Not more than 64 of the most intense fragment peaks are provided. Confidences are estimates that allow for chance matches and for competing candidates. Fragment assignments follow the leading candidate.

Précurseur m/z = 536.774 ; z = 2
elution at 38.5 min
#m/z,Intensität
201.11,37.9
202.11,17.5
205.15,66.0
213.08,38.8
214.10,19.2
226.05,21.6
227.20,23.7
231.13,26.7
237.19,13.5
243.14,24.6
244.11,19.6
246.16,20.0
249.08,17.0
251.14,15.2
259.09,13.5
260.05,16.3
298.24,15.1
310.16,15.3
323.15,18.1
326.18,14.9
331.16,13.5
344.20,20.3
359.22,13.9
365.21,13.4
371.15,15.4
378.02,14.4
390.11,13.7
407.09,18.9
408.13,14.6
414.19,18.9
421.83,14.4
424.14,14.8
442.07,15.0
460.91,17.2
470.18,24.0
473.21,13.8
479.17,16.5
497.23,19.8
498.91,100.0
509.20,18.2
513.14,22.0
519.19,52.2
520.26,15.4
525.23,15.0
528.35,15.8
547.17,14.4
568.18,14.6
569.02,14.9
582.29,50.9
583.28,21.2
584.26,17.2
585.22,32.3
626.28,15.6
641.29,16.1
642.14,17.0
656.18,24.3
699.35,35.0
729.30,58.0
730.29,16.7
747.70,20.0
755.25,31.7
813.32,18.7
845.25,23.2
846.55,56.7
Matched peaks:
* 205.15 = y2 +SV
* 243.14 = b2 +NQ
* 390.11 = b3 +F
* 519.19 = b4 +E
* 656.18 = b5 +H
* 755.25 = b6 +V
* 226.05 = b2-NH3
* 520.26 = b4 iso1
What it could be:
1) NQFEHVISV (prob. 65%)
2) SRYIENYK (prob. 5%)
3) none of these (prob. 30%)
The fragments do not clearly separate these candidates.
Precursor neutral mass: 1071.533 Da

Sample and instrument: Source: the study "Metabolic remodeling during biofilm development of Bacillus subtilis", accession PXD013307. Sample source (organism): Bacillus subtilis subsp. subtilis NCIB 3610 = ATCC 6051 = DSM 10. Sample details: strain: NCIB 3610; material: pellicle biofilm cells; time: 28 h. Cleavage enzyme: trypsin. The spectra were recorded with HCD fragmentation. Fragment tolerance: 0.5 m/z.